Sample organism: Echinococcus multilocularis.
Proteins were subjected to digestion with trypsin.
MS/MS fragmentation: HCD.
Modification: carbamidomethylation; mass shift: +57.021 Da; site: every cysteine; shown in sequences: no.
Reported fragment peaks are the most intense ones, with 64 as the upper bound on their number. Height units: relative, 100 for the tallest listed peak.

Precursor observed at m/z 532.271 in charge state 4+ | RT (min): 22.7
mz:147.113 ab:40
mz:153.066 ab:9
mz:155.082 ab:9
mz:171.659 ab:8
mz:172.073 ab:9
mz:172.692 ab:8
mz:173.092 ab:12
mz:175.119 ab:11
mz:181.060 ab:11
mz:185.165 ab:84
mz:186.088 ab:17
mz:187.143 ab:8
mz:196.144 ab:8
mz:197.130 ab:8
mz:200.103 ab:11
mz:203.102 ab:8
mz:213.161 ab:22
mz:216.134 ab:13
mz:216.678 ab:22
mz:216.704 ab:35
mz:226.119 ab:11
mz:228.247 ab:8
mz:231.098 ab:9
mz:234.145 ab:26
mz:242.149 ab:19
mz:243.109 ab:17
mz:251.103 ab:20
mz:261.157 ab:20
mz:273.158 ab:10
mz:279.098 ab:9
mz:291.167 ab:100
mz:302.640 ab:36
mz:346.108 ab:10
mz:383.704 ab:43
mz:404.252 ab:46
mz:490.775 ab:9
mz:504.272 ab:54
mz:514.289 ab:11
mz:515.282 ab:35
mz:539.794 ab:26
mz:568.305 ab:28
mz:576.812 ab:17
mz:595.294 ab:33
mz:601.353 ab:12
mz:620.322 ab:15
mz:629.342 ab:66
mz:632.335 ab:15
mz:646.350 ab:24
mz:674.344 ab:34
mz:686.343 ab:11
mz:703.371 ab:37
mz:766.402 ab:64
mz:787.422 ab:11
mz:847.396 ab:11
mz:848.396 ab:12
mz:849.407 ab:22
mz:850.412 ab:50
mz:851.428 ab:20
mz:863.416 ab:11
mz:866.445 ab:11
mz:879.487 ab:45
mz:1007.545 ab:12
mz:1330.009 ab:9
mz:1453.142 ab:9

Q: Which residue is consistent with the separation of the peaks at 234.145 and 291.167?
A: The spacing of 57.022 matches glycine (G), whose residue mass is 57.021.

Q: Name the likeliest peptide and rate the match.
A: MREIVHIQAGQCGNQIGSK - 99%

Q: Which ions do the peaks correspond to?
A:
291.17	y3
185.17	int(IV-CO)
629.34	b5
766.40	b6
504.27	b8²⁺
404.25	y4
879.49	b7
383.70	b6²⁺
147.11	y1
703.37	y7
515.28	y5-NH3
568.31	b10²⁺
539.79	b9²⁺
234.15	y2
646.35	y6
213.16	int(IV)
242.15	int(IQ)
243.11	int(NQ)
186.09	int(GQ)
632.34	b11²⁺
216.13	y2-H2O
1007.55	b8
601.35	a5
200.10	int(QA)
686.34	y7-NH3
273.16	y3-H2O
172.07	int(GN)

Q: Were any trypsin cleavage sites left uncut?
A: 1 in total, after R2.